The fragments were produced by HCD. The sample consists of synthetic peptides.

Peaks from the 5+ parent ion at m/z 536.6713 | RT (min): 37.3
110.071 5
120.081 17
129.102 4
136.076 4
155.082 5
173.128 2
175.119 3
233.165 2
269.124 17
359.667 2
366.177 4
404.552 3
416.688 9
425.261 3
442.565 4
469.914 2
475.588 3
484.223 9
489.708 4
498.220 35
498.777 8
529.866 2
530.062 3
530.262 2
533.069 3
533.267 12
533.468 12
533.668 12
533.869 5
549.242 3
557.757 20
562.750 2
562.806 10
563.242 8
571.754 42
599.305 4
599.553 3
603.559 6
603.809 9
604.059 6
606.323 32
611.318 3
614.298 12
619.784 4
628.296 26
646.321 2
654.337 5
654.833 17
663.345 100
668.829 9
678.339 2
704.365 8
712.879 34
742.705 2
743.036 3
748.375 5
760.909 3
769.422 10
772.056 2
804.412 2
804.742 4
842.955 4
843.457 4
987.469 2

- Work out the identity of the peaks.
  Imm-H: 110.071
Imm-F: 120.081
Imm-Y: 136.076
b2: 155.082
y1: 175.119
b3: 269.124
b8++: 359.667
b4: 366.177
y9+++: 404.552
b9++: 416.688
y3: 425.261
y10+++: 442.565
y11+++: 475.588
b10-NH3++: 489.708
b10++: 498.220
y7++: 498.777
p-H2O^5: 533.069
p-NH3^5: 533.267
p-NH3^5 iso1: 533.468
p-NH3^5 iso2: 533.668
p-NH3^5 iso3: 533.869
b11-H2O++: 562.750
y8++: 562.806
b11-NH3++: 563.242
b11++: 571.754
internal-QQRW: 599.305
y9++: 606.323
b12-NH3++: 619.784
b12++: 628.296
y10-H2O++: 654.337
y10-NH3++: 654.833
y10++: 663.345
b13-H2O++: 668.829
y11-NH3++: 704.365
y11++: 712.879
y18+++: 748.375
y12-NH3++: 760.909
y12++: 769.422
y19+++: 772.056
y20+++: 804.412
y20+++ iso1: 804.742
y13++: 842.955
y13++ iso1: 843.457

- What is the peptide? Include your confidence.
  PGNPASGHNYFLVNSQQRWTHIR (almost certain, 99%)

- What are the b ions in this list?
  b2, b3, b4, b8, b9, b10, b11 and b12.